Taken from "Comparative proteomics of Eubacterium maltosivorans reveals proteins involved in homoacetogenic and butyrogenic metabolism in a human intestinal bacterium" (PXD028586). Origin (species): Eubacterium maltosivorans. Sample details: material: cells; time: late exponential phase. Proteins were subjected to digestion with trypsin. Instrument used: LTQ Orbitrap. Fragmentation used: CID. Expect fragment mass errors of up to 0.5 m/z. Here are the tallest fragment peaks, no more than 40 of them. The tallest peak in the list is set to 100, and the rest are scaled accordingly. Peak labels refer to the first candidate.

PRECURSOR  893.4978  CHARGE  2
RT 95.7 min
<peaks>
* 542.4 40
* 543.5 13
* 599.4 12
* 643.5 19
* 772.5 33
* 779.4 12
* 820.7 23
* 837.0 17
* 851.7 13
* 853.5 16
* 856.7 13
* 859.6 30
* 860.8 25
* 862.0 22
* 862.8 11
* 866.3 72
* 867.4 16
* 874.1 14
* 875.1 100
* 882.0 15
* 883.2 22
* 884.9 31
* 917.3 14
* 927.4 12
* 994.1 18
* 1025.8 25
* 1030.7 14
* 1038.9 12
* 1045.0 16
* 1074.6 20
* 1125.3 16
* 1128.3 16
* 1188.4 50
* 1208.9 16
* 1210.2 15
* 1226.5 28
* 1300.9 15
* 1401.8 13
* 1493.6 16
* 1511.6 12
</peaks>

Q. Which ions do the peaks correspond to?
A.
| m/z | ion |
|---|---|
| 542.4 | y6 |
| 543.5 | y6 isotope |
| 599.4 | b6 |
| 643.5 | y7 |
| 772.5 | y8 |
| 837.0 | y17^2+ |
| 859.6 | y9 |
| 884.9 | p-18^2+ |
| 1074.6 | y11 |
| 1300.9 | y13 |
| 1401.8 | y14 |

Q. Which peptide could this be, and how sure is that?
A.
1. ITGITILSQSETPGLGAK - high

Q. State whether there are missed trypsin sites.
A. None present.

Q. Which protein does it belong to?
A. Ion-translocating oxidoreductase complex subunit G (rnfG, A0A4P9C5Q7), residues 126 to 143.